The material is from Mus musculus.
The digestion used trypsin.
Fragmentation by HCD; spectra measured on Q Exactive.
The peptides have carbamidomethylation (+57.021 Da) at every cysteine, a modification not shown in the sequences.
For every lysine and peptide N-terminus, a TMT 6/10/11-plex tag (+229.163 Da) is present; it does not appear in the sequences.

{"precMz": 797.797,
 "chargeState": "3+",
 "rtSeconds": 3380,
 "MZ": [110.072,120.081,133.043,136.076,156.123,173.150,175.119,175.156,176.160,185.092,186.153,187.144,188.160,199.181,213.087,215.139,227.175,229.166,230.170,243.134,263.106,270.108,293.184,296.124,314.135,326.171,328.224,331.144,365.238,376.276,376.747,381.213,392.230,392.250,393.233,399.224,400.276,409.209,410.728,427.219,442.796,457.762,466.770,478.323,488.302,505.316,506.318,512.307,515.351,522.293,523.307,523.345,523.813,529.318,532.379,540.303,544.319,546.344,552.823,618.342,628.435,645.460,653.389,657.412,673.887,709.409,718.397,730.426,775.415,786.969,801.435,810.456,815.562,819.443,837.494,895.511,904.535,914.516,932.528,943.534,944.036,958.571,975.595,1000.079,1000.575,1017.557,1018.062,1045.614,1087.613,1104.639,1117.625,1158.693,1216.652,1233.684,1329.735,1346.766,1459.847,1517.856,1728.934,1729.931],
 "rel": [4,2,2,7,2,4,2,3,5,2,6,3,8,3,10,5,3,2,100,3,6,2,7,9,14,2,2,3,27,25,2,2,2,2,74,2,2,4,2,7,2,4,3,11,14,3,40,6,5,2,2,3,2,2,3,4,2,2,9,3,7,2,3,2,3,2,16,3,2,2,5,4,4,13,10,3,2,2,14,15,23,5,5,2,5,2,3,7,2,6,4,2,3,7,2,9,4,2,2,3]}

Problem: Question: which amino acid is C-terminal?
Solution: Lysine, written K.

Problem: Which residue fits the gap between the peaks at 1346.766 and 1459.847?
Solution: A difference of 113.081 is observed; it matches leucine or isoleucine (L/I), residue mass 113.084.

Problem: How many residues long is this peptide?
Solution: Residues: 16.

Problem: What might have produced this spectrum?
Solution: YLPDTLLLEECGLLRK
Match confidence: 99%

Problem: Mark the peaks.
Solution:
133.04  immonium C(cam)
136.08  immonium Y
185.09  internal PD-CO
187.14  internal TL-CO
199.18  internal LL-CO
213.09  internal PD
215.14  internal TL
227.18  internal LL
230.17  tag ion
243.13  internal LE
296.12  internal PDT-H2O
314.14  internal PDT
326.17  internal LPD
328.22  internal TLL
331.14  internal CGL
365.24  a1
376.28  y1
393.23  b1
427.22  internal LPDT
478.32  a2
488.30  y6++
506.32  b2
515.35  y2-NH3
532.38  y2
540.30  internal PDTLL
552.82  y7++
628.44  y3-NH3
645.46  y3
653.39  internal PDTLLL
673.89  y9++
718.40  b4
730.43  y10++
786.97  y11++
801.44  b5-H2O
815.56  y5
819.44  b5
837.49  y12++
904.54  a6
914.52  b6-H2O
932.53  b6
943.53  y14++
944.04  y14++ 13C
958.57  y6-NH3
975.60  y6
1000.08  y15++
1000.58  y15++ 13C
1045.61  b7
1087.61  y7-NH3
1104.64  y7
1158.69  b8
1216.65  y8-NH3
1233.68  y8
1329.74  y9-NH3
1346.77  y9
1459.85  y10

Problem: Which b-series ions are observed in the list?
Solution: b1, b2, b4, b5, b6, b7 and b8.

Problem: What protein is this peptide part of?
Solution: Catechol O-methyltransferase (Comt, O88587), residues 190 to 205.

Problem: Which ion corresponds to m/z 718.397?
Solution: You are looking at b4 at m/z 718.397, which corresponds to the first 4 residues (YLPD), charge 1+.

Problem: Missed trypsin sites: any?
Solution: 1; cleavage was missed after R15.